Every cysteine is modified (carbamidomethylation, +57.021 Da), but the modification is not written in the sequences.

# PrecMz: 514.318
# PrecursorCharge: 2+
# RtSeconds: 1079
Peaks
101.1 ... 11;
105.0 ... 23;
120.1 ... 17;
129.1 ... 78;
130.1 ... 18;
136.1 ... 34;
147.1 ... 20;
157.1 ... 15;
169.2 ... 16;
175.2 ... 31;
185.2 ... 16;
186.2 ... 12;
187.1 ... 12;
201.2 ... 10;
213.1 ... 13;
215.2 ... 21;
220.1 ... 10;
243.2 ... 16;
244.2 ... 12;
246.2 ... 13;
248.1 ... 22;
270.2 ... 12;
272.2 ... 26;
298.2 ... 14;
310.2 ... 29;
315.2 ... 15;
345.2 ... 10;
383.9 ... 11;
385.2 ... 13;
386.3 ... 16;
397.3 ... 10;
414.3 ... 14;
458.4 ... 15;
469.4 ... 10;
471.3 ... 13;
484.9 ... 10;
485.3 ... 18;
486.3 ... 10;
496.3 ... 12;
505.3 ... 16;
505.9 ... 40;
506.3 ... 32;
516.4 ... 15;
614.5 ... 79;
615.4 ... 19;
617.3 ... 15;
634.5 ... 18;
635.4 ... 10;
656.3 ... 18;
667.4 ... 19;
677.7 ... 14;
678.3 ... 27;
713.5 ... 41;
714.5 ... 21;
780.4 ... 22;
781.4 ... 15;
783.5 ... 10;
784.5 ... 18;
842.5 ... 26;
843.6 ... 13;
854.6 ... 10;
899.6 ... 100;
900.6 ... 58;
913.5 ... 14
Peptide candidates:
1) KGEVVGLLGR | 99%
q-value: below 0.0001
Organism: Nitrosopumilus maritimus
Precursor neutral mass: 1026.621 Da
Stretches of unproven order: V5-G6, L8-G9
Peak assignments:
101.1: a1
157.1: y1-H2O
169.2: b2-NH3
175.2: y1
186.2: b2
215.2: y2-NH3
298.2: b3-NH3
315.2: b3
345.2: y3
386.3: a4
397.3: b4-NH3
414.3: b4
458.4: y4
496.3: b5-NH3
505.3: p-H2O++
614.5: y6
615.4: y6 isotope
713.5: y7
714.5: y7 isotope
842.5: y8
843.6: y8 isotope
899.6: y9
900.6: y9 isotope

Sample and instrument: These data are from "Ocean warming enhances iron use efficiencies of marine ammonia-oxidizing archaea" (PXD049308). Organism of origin: Nitrosopumilus maritimus SCM1. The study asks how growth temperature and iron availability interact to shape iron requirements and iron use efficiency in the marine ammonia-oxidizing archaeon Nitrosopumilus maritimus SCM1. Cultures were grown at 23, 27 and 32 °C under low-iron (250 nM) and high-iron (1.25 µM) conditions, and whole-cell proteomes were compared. Experimental condition: strain: SCM1; material: whole cells; medium: trace metal clean medium with 1 mM ammonia. Digestion was done with trypsin. The data come from Orbitrap Fusion. Fragments were measured at unit resolution, so match them within 0.5 m/z.